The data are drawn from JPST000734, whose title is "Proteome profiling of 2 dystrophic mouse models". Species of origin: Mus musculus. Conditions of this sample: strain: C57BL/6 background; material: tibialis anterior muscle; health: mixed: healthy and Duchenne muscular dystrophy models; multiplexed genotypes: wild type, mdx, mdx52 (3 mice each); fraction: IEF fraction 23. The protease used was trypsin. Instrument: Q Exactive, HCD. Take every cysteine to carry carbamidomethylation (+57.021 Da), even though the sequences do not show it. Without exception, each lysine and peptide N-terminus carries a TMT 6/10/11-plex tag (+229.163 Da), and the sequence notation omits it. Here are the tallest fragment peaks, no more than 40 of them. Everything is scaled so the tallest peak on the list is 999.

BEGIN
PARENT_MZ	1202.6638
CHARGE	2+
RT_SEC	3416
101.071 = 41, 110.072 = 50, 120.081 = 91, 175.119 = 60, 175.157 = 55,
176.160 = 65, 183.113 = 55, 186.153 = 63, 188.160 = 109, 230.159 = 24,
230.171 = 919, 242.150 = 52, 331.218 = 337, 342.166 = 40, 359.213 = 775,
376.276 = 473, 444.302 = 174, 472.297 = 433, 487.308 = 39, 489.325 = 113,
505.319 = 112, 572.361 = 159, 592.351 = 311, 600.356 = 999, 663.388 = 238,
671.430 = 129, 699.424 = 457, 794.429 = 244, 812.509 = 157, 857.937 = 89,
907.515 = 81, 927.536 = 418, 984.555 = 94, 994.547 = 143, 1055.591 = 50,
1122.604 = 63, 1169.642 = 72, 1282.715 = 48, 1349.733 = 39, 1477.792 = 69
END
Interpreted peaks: {"y1": 376.28, "y2": 505.32, "y3": 592.35, "y4": 663.39, "y5": 794.43, "y6": 907.52, "y7": 994.55, "y8": 1122.60, "y10": 1349.73, "y12": 1477.79, "b1": 359.21, "b2": 472.30, "b3": 600.36, "b4": 699.42, "b5": 812.51, "b6": 927.54, "b7": 984.56, "b8": 1055.59, "b9": 1169.64, "b10": 1282.72, "y2-18": 487.31, "a1": 331.22, "a2": 444.30, "a3": 572.36, "a4": 671.43, "int(LQ)": 242.15, "imm(Q)": 101.07, "cleaved tag": 230.17}
Best candidate: ELQVLDGANIQSIMASEK (99%)
Molecular formula: C98[13C]8H180N24[15N]2O34S
Monoisotopic mass: 2403.3085 Da
Cleavages seen: 17 of 17
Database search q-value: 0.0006
Protein: Exocyst complex component 1 (Exoc1, Q8R3S6)
Precursor neutral mass: 2403.313 Da
Residues whose order the peaks leave open: none